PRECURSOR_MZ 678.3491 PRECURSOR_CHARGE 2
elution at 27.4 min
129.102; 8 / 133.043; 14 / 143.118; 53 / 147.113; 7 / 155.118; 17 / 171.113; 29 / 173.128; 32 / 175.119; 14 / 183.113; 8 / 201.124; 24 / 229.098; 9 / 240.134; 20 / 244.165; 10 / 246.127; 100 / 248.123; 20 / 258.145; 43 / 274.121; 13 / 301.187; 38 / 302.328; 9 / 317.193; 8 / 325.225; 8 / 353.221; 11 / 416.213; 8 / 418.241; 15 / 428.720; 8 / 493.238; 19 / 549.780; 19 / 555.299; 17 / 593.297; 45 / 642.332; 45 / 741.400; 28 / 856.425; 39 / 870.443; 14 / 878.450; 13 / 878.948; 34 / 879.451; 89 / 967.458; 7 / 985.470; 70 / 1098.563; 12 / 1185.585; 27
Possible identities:
  GISIEDVSHTAAR: high, 99%
Modifications: none
Chemical formula: C56H94N18O21
Calculated monoisotopic mass: 1354.6841 Da
Precursor neutral mass: 1354.684 Da
Peak assignments: 175.119 [y1 +R] | 317.193 [y3 +AA] | 418.241 [y4 +T] | 555.299 [y5 +H] | 642.332 [y6 +S] | 741.400 [y7 +V] | 856.425 [y8 +D] | 428.720 [y8²⁺] | 985.470 [y9 +E] | 493.238 [y9²⁺] | 1098.563 [y10 +I] | 549.780 [y10²⁺] | 1185.585 [y11 +S] | 593.297 [y11²⁺] | 171.113 [b2 +GI] | 258.145 [b3 +S] | 967.458 [y9-H2O] | 240.134 [b3-H2O] | 353.221 [b4-H2O] | 143.118 [a2] | 173.128 [internal-IS-CO] | 183.113 [internal-IS-H2O] | 201.124 [internal-IS]

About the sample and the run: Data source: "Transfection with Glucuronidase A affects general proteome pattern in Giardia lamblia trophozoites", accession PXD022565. The material is from Giardia duodenalis assemblage B. Recorded for this sample: strain: WBC6; material: trophozoites; genotype: wild type (untransfected); medium: modified TYI-S-33. Peptides were generated by digestion with trypsin. MS instrument: Q Exactive HF | fragmentation: HCD.